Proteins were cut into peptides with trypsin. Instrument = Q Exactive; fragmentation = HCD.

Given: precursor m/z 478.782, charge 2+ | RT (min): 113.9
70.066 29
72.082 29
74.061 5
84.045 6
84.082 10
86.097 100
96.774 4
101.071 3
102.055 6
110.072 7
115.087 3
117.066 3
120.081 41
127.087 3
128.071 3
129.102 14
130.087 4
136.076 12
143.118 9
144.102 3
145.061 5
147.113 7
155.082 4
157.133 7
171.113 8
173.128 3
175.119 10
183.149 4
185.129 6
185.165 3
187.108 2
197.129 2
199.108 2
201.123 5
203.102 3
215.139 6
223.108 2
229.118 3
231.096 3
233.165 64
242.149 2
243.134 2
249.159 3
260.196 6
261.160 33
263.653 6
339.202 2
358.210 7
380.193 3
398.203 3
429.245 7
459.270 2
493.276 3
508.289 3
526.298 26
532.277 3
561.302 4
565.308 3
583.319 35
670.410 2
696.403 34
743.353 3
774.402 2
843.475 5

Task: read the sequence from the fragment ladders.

A neutral mass of 955.549 Da follows from the precursor at m/z 478.782 with charge 2+.

The y ladder begins at 19.018 (water plus a proton) and is read from the C-terminus:
y1 147.113: +128.095 = K
y? 429.245: +282.132 = unidentified residues
y? 526.298: +97.053 = P
y? 583.319: +57.021 = G
y? 696.403: +113.084 = L/I
y? 843.475: +147.072 = F
Step from the last y ion to MH+: 113.08 = L/I

Together the steps give LFLGP<282.132>K, with each open stretch written as its mass. Each L may be isoleucine.

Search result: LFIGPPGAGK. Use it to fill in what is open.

Gap 282.132 -> PGAG (282.133)
The peptide's calculated mass is 955.549 Da.

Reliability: fairly confident, 95%
Identified fragments:
147.11 y1 +K
429.25 y5
526.30 y6 +P
263.65 y6(2+)
583.32 y7 +G
696.40 y8 +I
843.48 y9 +F
261.16 b2 +LF
129.10 y1-H2O
130.09 y1-NH3
187.11 y2-NH3
233.17 a2
127.09 int. GP-CO
143.12 int. IG-CO
155.08 int. GP
171.11 int. IG
380.19 int. PPGAG
70.07 imm. P
84.08 imm. K-NH3
86.10 imm. L/I
120.08 imm. F